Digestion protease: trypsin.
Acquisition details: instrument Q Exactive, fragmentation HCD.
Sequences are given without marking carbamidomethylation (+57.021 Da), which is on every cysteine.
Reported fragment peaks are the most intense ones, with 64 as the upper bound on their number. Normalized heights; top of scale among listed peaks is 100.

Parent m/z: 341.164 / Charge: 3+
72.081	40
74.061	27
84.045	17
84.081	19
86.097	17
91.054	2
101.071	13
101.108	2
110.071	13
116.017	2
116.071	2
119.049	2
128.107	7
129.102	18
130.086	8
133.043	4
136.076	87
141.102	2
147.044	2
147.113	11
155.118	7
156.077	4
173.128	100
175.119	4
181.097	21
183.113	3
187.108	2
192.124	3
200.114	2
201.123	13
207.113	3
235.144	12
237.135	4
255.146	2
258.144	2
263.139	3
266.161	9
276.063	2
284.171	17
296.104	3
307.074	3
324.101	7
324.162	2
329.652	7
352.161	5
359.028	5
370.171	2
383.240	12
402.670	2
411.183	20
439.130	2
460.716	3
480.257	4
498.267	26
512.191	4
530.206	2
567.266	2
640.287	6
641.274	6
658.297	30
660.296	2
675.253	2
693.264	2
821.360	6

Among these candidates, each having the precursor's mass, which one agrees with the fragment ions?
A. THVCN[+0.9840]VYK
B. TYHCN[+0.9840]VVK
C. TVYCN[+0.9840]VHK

Option C: TVYCN[+0.9840]VHK. b and y ions matched to peaks: 3 for A, 4 for B and 12 for C.

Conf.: 99%
Peak annotations:
173.128 a2
136.076 Y immonium
72.081 V immonium
658.297 y5
74.061 y1^2+
498.267 y4
411.183 y6^2+
84.081 K-17 immonium
129.102 y1-18
284.171 y2
110.071 H immonium
201.123 b2
235.144 internal VY-28
383.240 y3
147.113 y1
266.161 y2-18
130.086 y1-17
324.101 internal YC
329.652 y5^2+
821.360 y6
641.274 y5-17
352.161 internal N[+0.9840]VH
237.135 internal VH
133.043 C(cam) immonium
512.191 internal CN[+0.9840]VH
480.257 y4-18
192.124 y3^2+
460.716 y7^2+
263.139 internal VY
296.104 internal YC-28
183.113 b2-18
402.670 y6-17^2+
439.130 internal YCN[+0.9840]
276.063 internal CN[+0.9840]
101.108 K immonium